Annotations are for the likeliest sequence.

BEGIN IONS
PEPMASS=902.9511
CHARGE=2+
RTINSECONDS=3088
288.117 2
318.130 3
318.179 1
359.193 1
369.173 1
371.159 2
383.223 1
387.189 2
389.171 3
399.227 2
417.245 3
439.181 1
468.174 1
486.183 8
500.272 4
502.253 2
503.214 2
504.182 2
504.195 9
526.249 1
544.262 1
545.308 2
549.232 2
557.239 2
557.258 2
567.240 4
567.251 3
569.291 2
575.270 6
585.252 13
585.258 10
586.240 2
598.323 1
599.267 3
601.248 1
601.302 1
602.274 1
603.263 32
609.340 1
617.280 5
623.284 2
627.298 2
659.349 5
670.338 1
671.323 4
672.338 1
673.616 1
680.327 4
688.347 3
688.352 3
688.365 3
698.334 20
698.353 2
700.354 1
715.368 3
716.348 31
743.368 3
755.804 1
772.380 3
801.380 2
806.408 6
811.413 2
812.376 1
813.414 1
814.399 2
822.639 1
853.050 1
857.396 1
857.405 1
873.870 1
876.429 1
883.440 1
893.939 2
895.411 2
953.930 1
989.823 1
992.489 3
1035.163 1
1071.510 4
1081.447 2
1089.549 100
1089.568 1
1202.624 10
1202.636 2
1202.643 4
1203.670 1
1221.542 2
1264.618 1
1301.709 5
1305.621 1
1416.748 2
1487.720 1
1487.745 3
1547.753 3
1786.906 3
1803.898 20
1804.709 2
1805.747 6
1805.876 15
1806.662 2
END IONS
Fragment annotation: {"y10": 1089.55, "b6": 603.26, "b7": 716.35, "b7-H2O": 698.33, "b6-H2O": 585.25, "b5": 504.20, "b5-H2O": 486.18, "y8": 806.41, "a6": 575.27, "y7": 659.35, "y12": 1301.71, "y9": 992.49, "y14": 1487.75, "a7": 688.35, "b4": 389.17, "y5": 417.25, "internal PWFNQV": 772.38, "b3": 318.13, "internal ADVI": 399.23, "y13": 1416.75, "internal TAD": 288.12, "precursor-H2O(2+)": 893.94, "b4-H2O": 371.16, "y6": 545.31, "b6-NH3": 586.24, "internal TADV": 387.19, "y11": 1202.64, "y4": 318.18, "b13": 1487.72, "y13-NH3(2+)": 700.35, "b8": 813.41}
Likeliest peptide: SQ(deam)TADVIPWFNQVGGGK - 95%
Modifications: deamidation on Q2; Chemical formula: C81H121N21O26; Error: +4.7 ppm; Explained intensity: 60%; Bond coverage: 11 of 16

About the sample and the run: organism=Chryseobacterium nematophagum. The peptides come from proteins digested with trypsin. These spectra were measured on timsTOF HT.